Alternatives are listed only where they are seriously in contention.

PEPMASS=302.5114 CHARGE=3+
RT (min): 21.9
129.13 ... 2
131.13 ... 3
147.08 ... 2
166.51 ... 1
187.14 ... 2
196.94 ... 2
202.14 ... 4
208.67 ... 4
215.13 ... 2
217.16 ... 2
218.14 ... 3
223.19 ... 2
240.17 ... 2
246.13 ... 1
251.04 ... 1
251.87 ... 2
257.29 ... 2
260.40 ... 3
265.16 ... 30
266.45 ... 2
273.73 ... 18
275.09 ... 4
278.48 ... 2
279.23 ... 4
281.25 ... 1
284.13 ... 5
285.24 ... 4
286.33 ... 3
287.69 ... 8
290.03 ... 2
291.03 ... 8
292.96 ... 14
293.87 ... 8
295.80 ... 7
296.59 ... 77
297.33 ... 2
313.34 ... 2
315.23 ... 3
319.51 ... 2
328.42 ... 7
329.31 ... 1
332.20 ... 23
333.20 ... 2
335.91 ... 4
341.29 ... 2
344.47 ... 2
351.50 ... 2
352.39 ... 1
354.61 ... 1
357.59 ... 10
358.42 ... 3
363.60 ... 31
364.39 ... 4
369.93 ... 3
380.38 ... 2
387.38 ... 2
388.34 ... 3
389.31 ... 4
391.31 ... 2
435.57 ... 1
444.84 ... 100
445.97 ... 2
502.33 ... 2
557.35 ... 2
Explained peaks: 147.08 [y_1], 218.14 [y_2], 332.20 [y_3], 389.31 [y_7++]
Likeliest peptide: QKGFINAK
Confidence: 99%
Close rivals: n/a
Modifications: none
Precursor error: -0.7 ppm
Protein match: 2-hydroxyacyl-CoA dehydratase (CD630_17490, Q186V7)
Residues: 16-23
Precursor neutral mass: 904.512 Da

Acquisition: Organism(s): Clostridioides difficile 630. Sample details: strain: 630Δerm; material: cells; extract: cytosolic protein fraction; medium: brain heart infusion (BHI) complex medium; time: late exponential phase; internal standard: 15N-labelled cells grown on 15N-CDCM. For digestion, trypsin was used. The instrument in this experiment was LTQ Orbitrap Velos; ions were fragmented by CID. Fragments were measured at unit resolution, so match them within 0.5 m/z.